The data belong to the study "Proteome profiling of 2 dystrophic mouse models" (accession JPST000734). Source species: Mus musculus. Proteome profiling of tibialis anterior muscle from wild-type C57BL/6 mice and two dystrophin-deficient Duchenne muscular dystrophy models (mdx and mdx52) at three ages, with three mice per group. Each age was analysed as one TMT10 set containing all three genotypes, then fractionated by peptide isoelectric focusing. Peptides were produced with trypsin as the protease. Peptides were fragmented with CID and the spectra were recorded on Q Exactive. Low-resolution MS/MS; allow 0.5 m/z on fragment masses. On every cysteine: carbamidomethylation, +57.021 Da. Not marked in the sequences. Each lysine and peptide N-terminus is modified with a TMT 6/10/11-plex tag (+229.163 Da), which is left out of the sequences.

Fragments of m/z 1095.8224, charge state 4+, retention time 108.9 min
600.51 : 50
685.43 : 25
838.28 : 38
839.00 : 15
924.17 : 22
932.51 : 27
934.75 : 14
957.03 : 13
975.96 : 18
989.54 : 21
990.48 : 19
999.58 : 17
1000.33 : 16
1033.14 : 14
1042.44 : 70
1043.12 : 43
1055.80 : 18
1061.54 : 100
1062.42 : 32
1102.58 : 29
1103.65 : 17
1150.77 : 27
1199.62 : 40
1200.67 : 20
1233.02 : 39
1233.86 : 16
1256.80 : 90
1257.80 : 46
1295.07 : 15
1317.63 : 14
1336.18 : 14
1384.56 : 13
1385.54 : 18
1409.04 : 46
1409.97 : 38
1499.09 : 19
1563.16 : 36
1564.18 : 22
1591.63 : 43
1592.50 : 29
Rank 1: GLVGEP(+15.99)GPAGSKGESGNKGEP(+15.99)GSVGAQGPP(+15.99)GPSGEEGK
Chance of being right: 25%
Observed mass: 4379.260 Da
Labelled peaks:
mz,ion
600.51,y10^2
685.43,b5
838.28,b20^3
924.17,b23^3
932.51,y7
957.03,b24^3
975.96,b25^3 or b17-H2O^2
989.54,y8
999.58,y19^2 or b26^3
1042.44,b27^3
1061.54,b28^3
1102.58,y9
1103.65,y9+i
1199.62,y10
1200.67,y10+i
1233.02,y33^3
1256.80,b20^2 or y11
1385.54,b23^2
1499.09,b26^2
1563.16,b27^2
1591.63,b28^2